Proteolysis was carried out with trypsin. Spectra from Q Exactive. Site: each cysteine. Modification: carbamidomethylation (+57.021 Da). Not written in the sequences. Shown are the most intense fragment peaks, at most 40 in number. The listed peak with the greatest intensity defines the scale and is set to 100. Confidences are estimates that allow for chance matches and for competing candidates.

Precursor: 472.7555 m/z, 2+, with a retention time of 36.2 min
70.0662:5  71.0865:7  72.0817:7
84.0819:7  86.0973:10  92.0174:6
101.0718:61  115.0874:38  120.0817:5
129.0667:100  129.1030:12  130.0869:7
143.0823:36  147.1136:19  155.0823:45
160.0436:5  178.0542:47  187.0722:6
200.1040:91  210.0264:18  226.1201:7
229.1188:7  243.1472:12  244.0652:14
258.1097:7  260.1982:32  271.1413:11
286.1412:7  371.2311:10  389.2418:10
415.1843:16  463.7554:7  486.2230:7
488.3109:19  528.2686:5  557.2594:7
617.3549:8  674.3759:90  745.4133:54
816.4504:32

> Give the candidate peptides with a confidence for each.
GAAAGEVEIK
Estimated confidence: 99%
Lower-ranked matches: -

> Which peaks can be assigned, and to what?
72.0817: imm(V) | 84.0819: imm(K-NH3) | 86.0973: imm(L/I) | 101.0718: a2 | 115.0874: int AA-CO | 129.0667: b2 | 129.1030: y1-H2O | 130.0869: y1-NH3 | 143.0823: int AA | 147.1136: y1 | 187.0722: int GE | 200.1040: b3 | 229.1188: int EV | 243.1472: a4 | 258.1097: int AGE | 260.1982: y2 | 271.1413: b4 | 286.1412: int GEV | 371.2311: y3-H2O | 389.2418: y3 | 415.1843: int GEVE | 463.7554: precursor-H2O++ | 488.3109: y4 | 617.3549: y5 | 674.3759: y6 | 745.4133: y7 | 816.4504: y8

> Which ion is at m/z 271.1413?
m/z 271.1413 is labelled b4, which refers to the first 4 residues (GAAA), charge 1+.

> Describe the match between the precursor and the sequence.
By calculation the m/z is 472.7560, which means an error of -1.1 ppm.